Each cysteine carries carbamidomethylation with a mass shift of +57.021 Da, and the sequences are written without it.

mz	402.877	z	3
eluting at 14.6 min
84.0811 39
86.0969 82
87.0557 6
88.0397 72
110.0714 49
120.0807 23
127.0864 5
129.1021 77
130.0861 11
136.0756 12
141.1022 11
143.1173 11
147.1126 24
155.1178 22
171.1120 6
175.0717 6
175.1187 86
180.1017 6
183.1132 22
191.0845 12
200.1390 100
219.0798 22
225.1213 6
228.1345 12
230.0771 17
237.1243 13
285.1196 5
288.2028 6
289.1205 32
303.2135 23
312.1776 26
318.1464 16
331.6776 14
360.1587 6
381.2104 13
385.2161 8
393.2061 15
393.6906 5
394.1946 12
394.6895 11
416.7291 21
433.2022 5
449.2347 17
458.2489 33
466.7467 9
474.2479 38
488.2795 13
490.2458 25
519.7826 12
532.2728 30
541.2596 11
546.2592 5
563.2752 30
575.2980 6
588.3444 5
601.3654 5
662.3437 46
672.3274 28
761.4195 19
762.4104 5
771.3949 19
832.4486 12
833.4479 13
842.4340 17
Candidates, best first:
#1 NIM[Oxidation]AVVNHHR, 99%
PTMs: oxidation on M3
Monoisotopic mass: 1205.6088 Da
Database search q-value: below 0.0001
Protein: Apolipophorins (100120378, A0A7M7G5E8)
Observed mass: 1205.609 Da
Residues whose order the peaks leave open: N1-I2
What each peak is: 86.0969 is imm. L/I; 87.0557 is a1; 110.0714 is imm. H; 143.1173 is int. AV-CO; 171.1120 is int. AV; 175.1187 is y1; 191.0845 is int. M[Oxidation]A-CO; 200.1390 is a2; 219.0798 is int. M[Oxidation]A; 225.1213 is y3^2; 228.1345 is b2; 312.1776 is y2; 318.1464 is int. M[Oxidation]AV; 331.6776 is y5^2; 381.2104 is y6^2; 416.7291 is y7^2; 449.2347 is y3; 458.2489 is y8-CH4SO^2; 490.2458 is y8^2; 546.2592 is y4-NH3; 563.2752 is y4; 662.3437 is y5; 761.4195 is y6; 832.4486 is y7

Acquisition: The biological source of the sample is Nasonia vitripennis. Digest: trypsin. The experiment used Q Exactive HF as its mass spectrometer.